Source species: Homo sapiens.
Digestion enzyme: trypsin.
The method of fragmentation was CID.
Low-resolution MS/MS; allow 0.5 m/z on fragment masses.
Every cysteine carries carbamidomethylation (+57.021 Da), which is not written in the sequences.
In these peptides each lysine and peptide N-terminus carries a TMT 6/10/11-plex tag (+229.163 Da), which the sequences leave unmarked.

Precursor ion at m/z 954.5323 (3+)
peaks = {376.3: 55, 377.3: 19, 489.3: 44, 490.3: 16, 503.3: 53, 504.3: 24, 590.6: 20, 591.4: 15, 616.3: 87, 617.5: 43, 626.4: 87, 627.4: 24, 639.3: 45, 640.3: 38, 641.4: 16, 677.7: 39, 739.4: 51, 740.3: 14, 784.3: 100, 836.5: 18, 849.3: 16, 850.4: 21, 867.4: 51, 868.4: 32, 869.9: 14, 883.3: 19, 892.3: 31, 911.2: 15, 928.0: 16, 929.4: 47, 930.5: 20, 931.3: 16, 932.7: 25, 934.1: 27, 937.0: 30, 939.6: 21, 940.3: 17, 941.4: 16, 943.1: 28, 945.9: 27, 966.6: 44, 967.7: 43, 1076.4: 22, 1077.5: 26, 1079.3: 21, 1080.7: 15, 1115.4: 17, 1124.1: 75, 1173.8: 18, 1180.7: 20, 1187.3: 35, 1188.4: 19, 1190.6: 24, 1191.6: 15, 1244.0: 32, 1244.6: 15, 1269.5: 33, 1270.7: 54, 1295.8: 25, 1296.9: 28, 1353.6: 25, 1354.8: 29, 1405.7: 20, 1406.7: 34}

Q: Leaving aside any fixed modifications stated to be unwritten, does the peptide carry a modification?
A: No, nothing to report.

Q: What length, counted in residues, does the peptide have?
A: 21 residues in total.

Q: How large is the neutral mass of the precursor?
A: Using (m/z − 1.00728) × 3, the mass is 2860.575 Da.

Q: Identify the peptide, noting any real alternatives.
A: ATTLPTDFNYNVDTLVQLHLK - confident

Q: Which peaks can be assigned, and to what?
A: 376.3 is y1; 377.3 is y1 13C; 489.3 is y2; 490.3 is y2 13C; 503.3 is b3; 504.3 is b3 13C; 616.3 is b4; 617.5 is b4 13C; 626.4 is y3; 627.4 is y3 13C; 677.7 is b10 2+; 739.4 is y4; 740.3 is y4 13C; 784.3 is b12 2+; 836.5 is y12 2+; 850.4 is y5-NH3; 867.4 is y5; 868.4 is y5 13C; 892.3 is b14 2+; 929.4 is b7; 930.5 is b7 13C; 939.6 is b15-H2O 2+; 966.6 is y6; 1076.4 is b8; 1124.1 is y17 2+; 1180.7 is y8; 1187.3 is b19 2+; 1190.6 is b9; 1191.6 is b9 13C; 1244.0 is b20 2+; 1295.8 is y9; 1353.6 is b10

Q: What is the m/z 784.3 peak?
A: m/z 784.3 is due to b12 2+, that is, the first 12 residues (ATTLPTDFNYNV), charge 2+.

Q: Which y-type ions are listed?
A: y1, y2, y3, y4, y5, y6, y8, y9, y12 and y17.